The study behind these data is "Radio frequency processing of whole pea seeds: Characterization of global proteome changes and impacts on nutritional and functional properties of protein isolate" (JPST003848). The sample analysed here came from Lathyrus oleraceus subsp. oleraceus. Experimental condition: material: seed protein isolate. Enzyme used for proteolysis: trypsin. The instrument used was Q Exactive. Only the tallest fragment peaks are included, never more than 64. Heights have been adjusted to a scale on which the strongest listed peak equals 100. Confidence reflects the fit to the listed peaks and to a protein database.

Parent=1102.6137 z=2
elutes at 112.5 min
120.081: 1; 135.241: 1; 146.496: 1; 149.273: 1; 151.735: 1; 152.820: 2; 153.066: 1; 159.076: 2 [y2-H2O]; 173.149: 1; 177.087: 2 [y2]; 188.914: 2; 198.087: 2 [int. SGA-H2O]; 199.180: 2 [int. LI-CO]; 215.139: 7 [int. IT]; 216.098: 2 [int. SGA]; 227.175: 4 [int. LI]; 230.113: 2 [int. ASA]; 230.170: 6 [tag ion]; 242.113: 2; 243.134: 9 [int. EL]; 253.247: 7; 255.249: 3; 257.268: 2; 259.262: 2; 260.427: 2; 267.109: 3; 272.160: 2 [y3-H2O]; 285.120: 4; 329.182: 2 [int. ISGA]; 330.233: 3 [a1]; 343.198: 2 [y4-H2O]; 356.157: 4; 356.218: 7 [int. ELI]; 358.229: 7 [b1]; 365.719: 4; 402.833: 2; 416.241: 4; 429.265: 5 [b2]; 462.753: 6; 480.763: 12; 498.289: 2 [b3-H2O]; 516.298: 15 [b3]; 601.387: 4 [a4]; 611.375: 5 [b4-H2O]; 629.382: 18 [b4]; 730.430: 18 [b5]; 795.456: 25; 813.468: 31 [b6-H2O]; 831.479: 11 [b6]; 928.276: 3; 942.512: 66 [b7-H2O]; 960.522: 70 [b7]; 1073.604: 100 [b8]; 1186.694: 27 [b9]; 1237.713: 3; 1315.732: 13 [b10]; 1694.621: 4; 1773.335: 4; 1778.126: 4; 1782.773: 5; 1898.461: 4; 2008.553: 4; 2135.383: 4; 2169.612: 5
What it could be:
* (tmt)-QASITTELIEIISGASALTG	near certain, 99%
PTMs: a TMT 6/10/11-plex tag on the N-terminus
Error: -1.0 ppm
Intensity explained: 77%
Cleavages seen: 11 of 19
From protein: ATP synthase subunit gamma, mitochondrial (KIW84_040333, A0A9D4X9X4)
Position in protein: 307-326
Taxon: Pisum sativum
Precursor neutral mass: 2203.213 Da
Order taken from the database: I11-L18, T19-G20